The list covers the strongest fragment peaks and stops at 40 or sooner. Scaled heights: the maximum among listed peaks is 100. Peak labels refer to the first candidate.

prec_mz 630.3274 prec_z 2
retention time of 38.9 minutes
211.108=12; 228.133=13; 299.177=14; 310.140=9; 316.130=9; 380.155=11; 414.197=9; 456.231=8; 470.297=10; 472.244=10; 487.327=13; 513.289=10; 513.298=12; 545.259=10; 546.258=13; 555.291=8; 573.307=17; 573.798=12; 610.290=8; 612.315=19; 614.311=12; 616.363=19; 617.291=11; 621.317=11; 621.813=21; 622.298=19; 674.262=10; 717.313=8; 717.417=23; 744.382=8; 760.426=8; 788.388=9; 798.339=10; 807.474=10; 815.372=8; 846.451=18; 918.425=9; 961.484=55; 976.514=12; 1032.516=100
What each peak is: 487.327 [y4] | 616.363 [y5 +E] | 717.417 [y6 +T] | 846.451 [y7 +E] | 961.484 [y8 +D] | 1032.516 [y9 +A] | 573.307 [y10(2+) +L] | 228.133 [b2 +NL] | 299.177 [b3 +A] | 414.197 [b4 +D] | 470.297 [y4-NH3] | 472.244 [y8-H2O(2+)] | 211.108 [b2-NH3] | 621.317 [precursor-H2O(2+)] | 621.813 [precursor-NH3(2+)]
Peptide matches:
1) NLADETEQLVK, probability 0.99
Chemical formula: C53H90N14O21 | Calculated monoisotopic mass: 1258.6405 Da | Precursor mass error: -0.2 ppm | Share of listed intensity explained: 57% | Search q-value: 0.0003 | Measured neutral mass: 1258.640 Da | Order taken from the database: Q8-K11

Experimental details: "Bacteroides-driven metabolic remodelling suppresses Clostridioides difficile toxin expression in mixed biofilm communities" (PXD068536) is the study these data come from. Organism: Phocaeicola dorei CL02T00C15. Experimental condition: strain: CL02T00C15; medium: SAB+ broth. Enzyme: trypsin. Analysis was carried out on timsTOF Pro.